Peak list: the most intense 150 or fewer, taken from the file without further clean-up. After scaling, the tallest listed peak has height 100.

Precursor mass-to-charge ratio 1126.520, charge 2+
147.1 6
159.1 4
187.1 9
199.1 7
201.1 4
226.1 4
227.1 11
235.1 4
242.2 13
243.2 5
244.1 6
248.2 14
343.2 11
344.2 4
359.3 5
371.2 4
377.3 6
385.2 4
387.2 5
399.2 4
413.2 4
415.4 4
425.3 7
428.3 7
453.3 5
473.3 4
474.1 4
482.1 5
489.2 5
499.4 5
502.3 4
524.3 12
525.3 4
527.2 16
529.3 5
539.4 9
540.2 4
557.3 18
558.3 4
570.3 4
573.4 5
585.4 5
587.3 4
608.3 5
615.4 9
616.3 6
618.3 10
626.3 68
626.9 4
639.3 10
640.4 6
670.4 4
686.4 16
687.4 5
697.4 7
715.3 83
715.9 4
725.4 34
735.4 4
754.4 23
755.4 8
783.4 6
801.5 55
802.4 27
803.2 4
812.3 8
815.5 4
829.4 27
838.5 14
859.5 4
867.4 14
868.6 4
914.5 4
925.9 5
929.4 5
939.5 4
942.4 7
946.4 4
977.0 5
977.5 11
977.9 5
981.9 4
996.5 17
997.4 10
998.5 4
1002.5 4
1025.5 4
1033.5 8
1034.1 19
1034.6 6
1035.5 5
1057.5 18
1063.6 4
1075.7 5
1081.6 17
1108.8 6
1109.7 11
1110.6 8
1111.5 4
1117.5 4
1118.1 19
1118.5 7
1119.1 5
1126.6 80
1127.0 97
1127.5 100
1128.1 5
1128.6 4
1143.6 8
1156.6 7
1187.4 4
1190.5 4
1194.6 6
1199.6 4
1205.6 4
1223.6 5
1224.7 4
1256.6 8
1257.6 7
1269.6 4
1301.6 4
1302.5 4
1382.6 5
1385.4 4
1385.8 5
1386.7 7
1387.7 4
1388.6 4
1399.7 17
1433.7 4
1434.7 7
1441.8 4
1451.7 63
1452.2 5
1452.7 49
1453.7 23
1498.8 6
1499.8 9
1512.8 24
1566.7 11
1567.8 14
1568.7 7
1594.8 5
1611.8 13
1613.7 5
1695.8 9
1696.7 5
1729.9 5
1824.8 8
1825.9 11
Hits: {"GELKEEDPMNIEIDDFETK": "confident"}
PTMs: none | Protein's organism: Nitrosopumilus maritimus | Observed mass: 2251.025 Da | Stretches of unproven order: G1-E2, P8-M9
Fragment matches:
1451.7: y(12)
801.5: b(7)
802.4: b(7) M+1
754.4: y(6)
557.3: b(5)
996.5: y(8)
686.4: b(6)
867.4: y(7)
248.2: y(2)
524.3: y(4)
1109.7: y(9)
1825.9: y(15) M+1
1566.7: y(13)
639.3: y(5)
997.4: y(8) M+1
187.1: b(2)
1695.8: y(14)
539.4: b(5)-18
755.4: y(6) M+1
1256.6: b(11)
1143.6: b(10)
1110.6: y(9) M+1
1824.8: y(15)
1033.5: y(17)(2+)
1257.6: b(11) M+1
428.3: b(4)
1434.7: y(12)-17
783.4: b(7)-18
1498.8: b(13)
147.1: y(1)
377.3: y(3)
640.4: y(5) M+1
1696.7: y(14) M+1
1613.7: b(14)
977.0: y(16)(2+)
1385.8: b(12)
359.3: y(3)-18
687.4: b(6) M+1
529.3: a(5)
1223.6: y(10)
1224.7: y(10) M+1
558.3: b(5) M+1
1433.7: y(12)-18
868.6: y(7) M+1
159.1: a(2)
540.2: b(5)-18 M+1
1205.6: y(10)-18
1117.5: p-18(2+)
525.3: y(4) M+1

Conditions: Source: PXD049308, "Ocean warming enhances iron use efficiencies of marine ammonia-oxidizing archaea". Source species: Nitrosopumilus maritimus SCM1. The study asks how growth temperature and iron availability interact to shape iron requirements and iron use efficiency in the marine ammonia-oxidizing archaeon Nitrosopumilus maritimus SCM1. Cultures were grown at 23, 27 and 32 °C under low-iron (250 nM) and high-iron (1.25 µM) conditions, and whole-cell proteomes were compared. Conditions of this sample: strain: SCM1; material: whole cells; medium: trace metal clean medium with 1 mM ammonia. The digesting enzyme was trypsin. The experiment used Orbitrap Fusion as its mass spectrometer. Fragment m/z values are accurate only to about 0.5.